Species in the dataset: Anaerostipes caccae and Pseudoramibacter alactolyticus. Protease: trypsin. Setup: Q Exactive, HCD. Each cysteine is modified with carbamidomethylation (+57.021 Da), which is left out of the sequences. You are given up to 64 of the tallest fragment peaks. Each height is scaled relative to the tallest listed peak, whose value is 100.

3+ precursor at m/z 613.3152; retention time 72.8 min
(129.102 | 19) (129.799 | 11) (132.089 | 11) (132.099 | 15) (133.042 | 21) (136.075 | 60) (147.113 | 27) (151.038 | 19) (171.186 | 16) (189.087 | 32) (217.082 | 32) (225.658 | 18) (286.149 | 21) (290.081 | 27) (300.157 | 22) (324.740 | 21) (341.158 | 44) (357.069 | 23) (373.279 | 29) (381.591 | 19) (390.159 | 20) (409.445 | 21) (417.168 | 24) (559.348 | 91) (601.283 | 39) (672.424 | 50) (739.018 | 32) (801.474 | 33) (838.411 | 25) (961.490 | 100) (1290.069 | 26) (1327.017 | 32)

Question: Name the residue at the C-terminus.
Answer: Lysine, K.

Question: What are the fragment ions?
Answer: 147.11 -> y(1)+ +K | 373.28 -> y(3)+ +LL | 559.35 -> y(5)+ +GE | 672.42 -> y(6)+ +I | 801.47 -> y(7)+ +E | 961.49 -> y(8)+ +C | 217.08 -> b(2)+ +SE | 417.17 -> b(4)+ +EA | 601.28 -> b(6)+ +IA | 129.10 -> y(1)-H2O+ | 189.09 -> a(2)+ | 290.08 -> internal CE | 300.16 -> internal EIG | 133.04 -> C(cam) immonium | 136.08 -> Y immonium

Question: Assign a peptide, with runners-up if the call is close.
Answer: SEEAIAYICEIGELLK
Probability correct: 0.99

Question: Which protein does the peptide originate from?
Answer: Phage major tail protein, TP901-1 family (ANACAC_00772, B0MB46, Anaerostipes caccae), residues 75 to 90.

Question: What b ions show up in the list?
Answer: b2, b4 and b6.

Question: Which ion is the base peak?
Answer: m/z 961.490 is labelled y(8)+, which refers to the last 8 residues (CEIGELLK), charge 1+.